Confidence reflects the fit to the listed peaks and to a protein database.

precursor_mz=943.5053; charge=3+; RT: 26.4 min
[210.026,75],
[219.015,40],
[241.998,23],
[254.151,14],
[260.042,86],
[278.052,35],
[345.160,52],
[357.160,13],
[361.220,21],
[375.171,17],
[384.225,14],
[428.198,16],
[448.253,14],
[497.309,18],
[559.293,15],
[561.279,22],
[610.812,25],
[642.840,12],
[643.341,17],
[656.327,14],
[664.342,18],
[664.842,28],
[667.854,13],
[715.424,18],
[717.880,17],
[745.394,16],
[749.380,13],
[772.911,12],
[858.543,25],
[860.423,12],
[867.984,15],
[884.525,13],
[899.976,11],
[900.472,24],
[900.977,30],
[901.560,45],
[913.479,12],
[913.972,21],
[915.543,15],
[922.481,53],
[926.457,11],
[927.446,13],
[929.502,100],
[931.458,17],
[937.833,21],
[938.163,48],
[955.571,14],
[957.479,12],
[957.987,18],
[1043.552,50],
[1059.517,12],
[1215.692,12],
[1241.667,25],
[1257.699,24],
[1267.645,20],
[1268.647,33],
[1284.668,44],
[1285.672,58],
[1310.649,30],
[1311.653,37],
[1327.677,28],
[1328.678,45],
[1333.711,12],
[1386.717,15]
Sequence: HLREQGSQQGVITHGGLDTVGAVAK[+43.0058]AR
Probability: 30%
Close rivals: anything else - 70%
Observed mass: 2827.494 Da
Assigned peaks: 561.279: b10^2; 610.812: b11^2; 715.424: y7; 717.880: b13^2; 899.976: b17^2; 900.472: b17^2 M+1; 900.977: b17^2 M+2; 915.543: y9; 937.833: precursor-NH3^3; 938.163: precursor-NH3^3 M+1; 957.479: b18^2; 957.987: b18^2 M+1; 1257.699: y13; 1333.711: b12

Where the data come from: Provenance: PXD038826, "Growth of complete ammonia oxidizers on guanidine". The sample comes from Candidatus Nitrospira inopinata. Cells lysed in urea/thiourea, reduced with DTT, alkylated with iodoacetamide, trypsin digested, desalted on C18 ZipTips; nanoLC-MS on Q Exactive HF, Orbitrap MS 350-1550 m/z at 120,000 resolution. Cleaved with trypsin. Acquired on Q Exactive HF with HCD.